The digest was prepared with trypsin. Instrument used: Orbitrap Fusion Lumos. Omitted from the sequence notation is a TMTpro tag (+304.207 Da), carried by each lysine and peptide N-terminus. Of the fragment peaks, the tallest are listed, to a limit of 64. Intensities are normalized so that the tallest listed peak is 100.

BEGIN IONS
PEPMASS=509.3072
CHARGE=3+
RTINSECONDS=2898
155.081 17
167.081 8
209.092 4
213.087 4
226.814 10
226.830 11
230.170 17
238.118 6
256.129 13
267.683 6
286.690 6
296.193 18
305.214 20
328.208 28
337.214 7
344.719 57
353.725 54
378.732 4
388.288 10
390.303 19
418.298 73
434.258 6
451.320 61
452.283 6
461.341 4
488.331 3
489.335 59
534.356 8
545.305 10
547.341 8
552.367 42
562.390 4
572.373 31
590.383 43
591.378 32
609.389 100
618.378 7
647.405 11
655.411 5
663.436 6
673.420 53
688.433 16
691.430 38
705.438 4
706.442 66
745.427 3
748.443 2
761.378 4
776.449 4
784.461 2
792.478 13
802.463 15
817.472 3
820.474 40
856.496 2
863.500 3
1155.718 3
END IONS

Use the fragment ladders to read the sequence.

The neutral mass of the precursor (m/z 509.3072, 3+) is 1524.900 Da.

In the y series, reading runs from the C-terminus and begins at water plus a proton (19.018):
y1 451.320: +432.302 = K(+304.21)
y2 552.367: +101.047 = T
y3 609.389: +57.022 = G
y4 706.442: +97.053 = P
From the last y ion up to MH+: 819.47 = residues not identified by this step

b-ion series, N-terminus onward, starting at 1.007 (a proton):
b1 418.298: +417.291 = L/I with the terminal +304.21
b2 489.335: +71.037 = A
b3 590.383: +101.048 = T
b4 691.430: +101.047 = T
b5 820.474: +129.044 = E

The spectrum is assigned to IATTEPGTK, calculated mass 1524.901 Da. The ladders do not distinguish L from I.

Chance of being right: 0.99
Assigned peaks: 609.39 y3; 418.30 b1; 706.44 y4; 451.32 y1; 489.34 b2; 344.72 y4-H2O²⁺; 353.73 y4²⁺; 673.42 b4-H2O; 590.38 b3; 552.37 y2; 820.47 b5; 691.43 b4; 591.38 y3-H2O; 572.37 b3-H2O; 305.21 tag ion; 390.30 a1; 296.19 y3-H2O²⁺; 155.08 int(PG); 688.43 y4-H2O; 802.46 b5-H2O; 256.13 int(PGT); 792.48 a5; 534.36 y2-H2O; 663.44 a4; 238.12 int(PGT-H2O); 267.68 y2-H2O²⁺; 562.39 a3; 461.34 a2; 817.47 y5-H2O